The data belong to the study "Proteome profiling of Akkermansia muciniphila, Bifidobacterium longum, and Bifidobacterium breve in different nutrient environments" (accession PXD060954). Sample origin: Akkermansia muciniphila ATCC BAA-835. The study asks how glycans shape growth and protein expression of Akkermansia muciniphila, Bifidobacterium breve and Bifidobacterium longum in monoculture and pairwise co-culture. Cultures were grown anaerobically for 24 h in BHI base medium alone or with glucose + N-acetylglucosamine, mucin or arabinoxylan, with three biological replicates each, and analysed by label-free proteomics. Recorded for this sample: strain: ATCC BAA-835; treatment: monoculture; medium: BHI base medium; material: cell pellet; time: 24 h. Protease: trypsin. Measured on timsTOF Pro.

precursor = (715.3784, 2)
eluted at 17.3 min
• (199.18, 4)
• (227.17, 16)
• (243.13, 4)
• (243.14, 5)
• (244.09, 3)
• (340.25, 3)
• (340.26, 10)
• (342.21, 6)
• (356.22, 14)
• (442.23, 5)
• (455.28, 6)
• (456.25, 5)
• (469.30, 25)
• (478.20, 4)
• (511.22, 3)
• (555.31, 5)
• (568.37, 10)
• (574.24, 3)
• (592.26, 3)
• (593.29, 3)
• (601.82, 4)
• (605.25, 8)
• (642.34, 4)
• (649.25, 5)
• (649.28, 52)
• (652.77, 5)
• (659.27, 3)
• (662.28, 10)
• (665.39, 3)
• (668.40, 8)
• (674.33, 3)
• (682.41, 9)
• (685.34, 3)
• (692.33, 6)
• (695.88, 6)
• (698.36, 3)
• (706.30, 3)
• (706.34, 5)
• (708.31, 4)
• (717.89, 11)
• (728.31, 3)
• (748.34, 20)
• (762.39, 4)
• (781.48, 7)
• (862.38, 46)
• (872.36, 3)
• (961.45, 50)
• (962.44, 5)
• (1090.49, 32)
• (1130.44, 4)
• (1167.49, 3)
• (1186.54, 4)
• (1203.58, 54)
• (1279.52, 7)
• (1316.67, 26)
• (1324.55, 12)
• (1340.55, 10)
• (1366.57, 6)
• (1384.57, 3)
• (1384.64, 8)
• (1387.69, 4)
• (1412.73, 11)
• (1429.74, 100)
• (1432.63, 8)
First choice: ILLEVNVGDENSK (prob. 85%)
Modified residues: none
Precursor error: -2.6 ppm
Intensity explained: 68%
Neutral mass: 1428.742 Da
Explained peaks: 227.17: b2; 244.09: int(EN); 340.26: b3; 442.23: int(EVNV); 455.28: int(LLEV); 456.25: int(LEVN); 469.30: b4; 568.37: b5; 574.24: y5-H2O; 592.26: y5; 593.29: y11-H2O²⁺; 649.28: y6; 665.39: b6-NH3; 682.41: b6; 748.34: y7; 781.48: b7; 862.38: y8; 961.45: y9; 1090.49: y10; 1186.54: y11-NH3; 1203.58: y11; 1316.67: y12; 1429.74: p